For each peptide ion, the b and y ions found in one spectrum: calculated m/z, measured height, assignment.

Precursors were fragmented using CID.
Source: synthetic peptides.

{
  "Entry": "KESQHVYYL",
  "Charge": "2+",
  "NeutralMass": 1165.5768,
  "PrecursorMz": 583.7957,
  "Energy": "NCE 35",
  "peak_mz": [237.121,258.145,295.165,305.651,345.177,355.185,411.711,436.717,455.227,458.229,473.235,518.248,519.748,557.297,610.294,694.356,709.363,822.414,872.426,909.446,1035.489,1038.489],
  "h": [2,4,42,2,3,10,1,29,7,16,5,100,5,11,13,7,49,1,66,4,4,5],
  "annotation": ["b4^2","b2","y2","b5^2","b3","b6^2","y6^2","b7^2","y7^2","y3","b4","b8^2","y8^2","y4","b5","y5","b6","y6","b7","y7","b8","y8"]
}

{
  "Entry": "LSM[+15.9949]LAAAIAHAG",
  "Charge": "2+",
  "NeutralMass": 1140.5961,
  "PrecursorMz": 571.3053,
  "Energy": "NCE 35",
  "peak_mz": [201.123,284.135,341.188,348.159,355.172,461.243,468.257,471.247,498.271,514.763,532.280,533.789,539.294,603.317,610.331,674.354,681.368,787.438,794.452,858.475,941.487,995.534,1028.519],
  "h": [2,21,3,22,37,23,74,55,61,28,48,44,76,25,100,48,74,32,45,21,10,6,4],
  "annotation": ["b2","y3","y8^2","b3","y4","b4","y5","y10^2","b10^2","y11^2","b5","b11^2","y6","b6","y7","b7","y8","b8","y9","b9","y10","b10","y11"]
}

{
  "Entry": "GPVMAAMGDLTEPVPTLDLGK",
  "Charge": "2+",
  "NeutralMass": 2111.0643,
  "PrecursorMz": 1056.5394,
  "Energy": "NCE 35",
  "peak_mz": [317.218,432.245,456.228,527.265,545.329,646.377,658.305,715.327,743.430,793.411,830.354,842.498,864.448,929.968,939.551,943.438,1028.029,1044.485,1068.594,1169.641,1173.528,1282.725,1369.649,1397.752,1454.774,1466.702,1567.750,1585.814,1656.851,1680.833,1727.888,1795.860,1908.945,1965.966],
  "h": [4,11,3,7,3,2,16,5,100,3,9,2,2,5,99,24,5,24,24,49,48,22,61,15,41,1,5,18,11,13,2,7,4,2],
  "annotation": ["y3","y4","b5","b6","y5","y6","b7","b8","y7","y15^2","b9","y8","y17^2","y18^2","y9","b10","y20^2","b11","y10","y11","b12","y12","b14","y13","y14","b15","b16","y15","y16","b17","y17","b18","b19","b20"]
}

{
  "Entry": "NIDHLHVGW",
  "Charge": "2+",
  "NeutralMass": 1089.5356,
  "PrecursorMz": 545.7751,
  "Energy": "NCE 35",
  "peak_mz": [205.097,228.134,240.614,262.119,343.161,361.187,365.685,374.698,415.219,432.212,443.730,480.220,488.754,498.246,593.304,611.330,730.363,748.389,829.432,863.416,886.453,976.500],
  "h": [18,12,2,34,6,22,20,6,36,100,43,14,22,15,12,13,53,15,39,54,14,1],
  "annotation": ["y1","b2","b4^2","y2","b3","y3","b6^2","y6^2","b7^2","y7^2","b8^2","b4","y8^2","y4","b5","y5","b6","y6","b7","y7","b8","y8"]
}

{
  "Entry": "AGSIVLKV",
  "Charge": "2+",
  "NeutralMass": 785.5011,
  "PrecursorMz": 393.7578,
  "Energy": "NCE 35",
  "peak_mz": [118.086,129.066,216.098,246.181,329.182,329.729,335.218,359.265,428.250,458.334,541.334,571.418,658.450,669.429,715.471],
  "h": [13,26,9,35,26,22,78,39,26,78,48,17,17,100,4],
  "annotation": ["y1","b2","b3","y2","b4","y6^2","b7^2","y3","b5","y4","b6","y5","y6","b7","y7"]
}

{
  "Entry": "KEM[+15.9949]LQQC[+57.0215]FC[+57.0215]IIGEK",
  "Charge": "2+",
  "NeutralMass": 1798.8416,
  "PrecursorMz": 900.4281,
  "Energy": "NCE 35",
  "peak_mz": [333.177,405.180,433.726,446.261,467.710,513.741,541.244,559.345,577.770,621.259,641.800,646.323,677.801,698.342,719.376,762.854,774.381,827.375,836.381,866.444,934.412,1026.475,1081.480,1154.533,1241.511,1282.592,1354.595,1395.676,1467.679,1524.701,1653.743],
  "h": [24,9,3,21,3,6,6,24,38,3,12,6,3,6,38,9,6,24,100,32,12,26,6,41,18,21,12,15,18,12,6],
  "annotation": ["y3","b3","y7^2","y4","b7^2","y8^2","b8^2","y5","y9^2","b9^2","y10^2","b5","b10^2","y11^2","y6","b12^2","b6","b13^2","y13^2","y7","b7","y8","b8","y9","b9","y10","b10","y11","b11","b12","b13"]
}

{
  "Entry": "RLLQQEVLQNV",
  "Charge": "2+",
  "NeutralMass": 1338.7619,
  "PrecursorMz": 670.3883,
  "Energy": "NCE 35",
  "peak_mz": [232.129,270.192,360.188,383.277,384.722,434.256,473.272,490.798,511.335,554.827,572.340,611.849,639.394,701.383,768.436,829.441,867.505,957.500,980.589,1070.584,1108.647],
  "h": [21,1,20,10,3,7,30,15,15,30,8,62,18,4,20,7,100,6,86,1,65],
  "annotation": ["y2","b2","y3","b3","b6^2","b7^2","y4","b8^2","b4","b9^2","y5","b10^2","b5","y6","b6","y7","b7","y8","b8","y9","b9"]
}

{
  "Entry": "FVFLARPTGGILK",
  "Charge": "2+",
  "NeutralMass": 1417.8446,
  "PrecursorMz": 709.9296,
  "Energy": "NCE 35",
  "peak_mz": [247.144,260.197,394.213,416.247,456.785,487.324,495.282,507.297,513.327,523.793,578.334,580.335,586.861,588.372,636.395,636.877,685.424,734.435,841.525,912.562,932.535,989.557,1025.647,1046.578,1159.662,1172.715,1271.783,1272.746],
  "h": [3,10,5,1,2,8,1,2,12,2,8,8,23,3,100,26,7,8,6,10,8,3,10,11,22,9,22,24],
  "annotation": ["b2","y2","b3","b7^2","y9^2","y5","b9^2","b4","y10^2","b10^2","b5","b11^2","y11^2","y6","y12^2","b12^2","y7","b6","y8","y9","b8","b9","y10","b10","b11","y11","y12","b12"]
}